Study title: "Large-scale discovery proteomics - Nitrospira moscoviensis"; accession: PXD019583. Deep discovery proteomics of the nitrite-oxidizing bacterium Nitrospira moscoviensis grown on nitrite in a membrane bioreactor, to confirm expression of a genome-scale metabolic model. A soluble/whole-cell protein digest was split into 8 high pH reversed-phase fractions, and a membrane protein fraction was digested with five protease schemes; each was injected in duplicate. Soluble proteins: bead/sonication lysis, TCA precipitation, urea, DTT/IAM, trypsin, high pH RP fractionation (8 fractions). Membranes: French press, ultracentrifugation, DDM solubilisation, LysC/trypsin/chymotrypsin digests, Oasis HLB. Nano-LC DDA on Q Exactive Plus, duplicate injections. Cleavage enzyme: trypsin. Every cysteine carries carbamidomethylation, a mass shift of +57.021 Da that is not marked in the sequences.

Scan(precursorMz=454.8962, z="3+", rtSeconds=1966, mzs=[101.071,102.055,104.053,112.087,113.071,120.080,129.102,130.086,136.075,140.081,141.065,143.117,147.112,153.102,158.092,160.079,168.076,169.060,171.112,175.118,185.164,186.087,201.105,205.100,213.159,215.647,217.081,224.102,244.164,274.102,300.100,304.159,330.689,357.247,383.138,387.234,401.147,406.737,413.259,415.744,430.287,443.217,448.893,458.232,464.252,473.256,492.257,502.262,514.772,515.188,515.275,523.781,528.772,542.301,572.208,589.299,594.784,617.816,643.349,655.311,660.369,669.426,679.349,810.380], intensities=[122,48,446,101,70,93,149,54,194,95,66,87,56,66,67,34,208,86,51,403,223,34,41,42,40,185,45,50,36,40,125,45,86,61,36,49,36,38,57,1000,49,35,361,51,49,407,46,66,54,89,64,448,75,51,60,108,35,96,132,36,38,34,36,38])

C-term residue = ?
R (arginine).

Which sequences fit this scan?
#1 QGMTDGLTEVRR (99%)

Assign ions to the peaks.
101.07 a1; 102.06 imm. E; 104.05 imm. M; 112.09 imm. R-NH3; 143.12 int. GL-CO; 158.09 a2; 168.08 b2-H2O; 169.06 b2-NH3; 171.11 int. GL; 175.12 y1; 186.09 b2; 215.65 y3^2+; 217.08 int. TD; 274.10 int. TDG; 300.10 b3-NH3; 330.69 y5^2+; 387.23 y6^2+; 401.15 b4-NH3; 406.74 y7-H2O^2+; 413.26 y3-NH3; 415.74 y7^2+; 430.29 y3; 448.89 precursor-H2O^3+; 464.25 y8-H2O^2+; 473.26 y8^2+; 514.77 y9-H2O^2+; 515.19 b5-H2O; 515.28 y9-H2O^2+ M+1; 523.78 y9^2+; 542.30 y4-NH3; 572.21 b6-H2O; 589.30 y10^2+; 594.78 b11^2+; 617.82 y11^2+; 643.35 y5-NH3; 660.37 y5

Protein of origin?
Uncharacterized protein (NITMOv2_4420, A0A0K2GIM0), residues 44 to 55.

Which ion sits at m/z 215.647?
The ion y3^2+ gives the peak at m/z 215.647; it corresponds to the last 3 residues (VRR), charge 2+.

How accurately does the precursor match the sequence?
The deviation from the calculated m/z of 454.8980 is -3.9 ppm.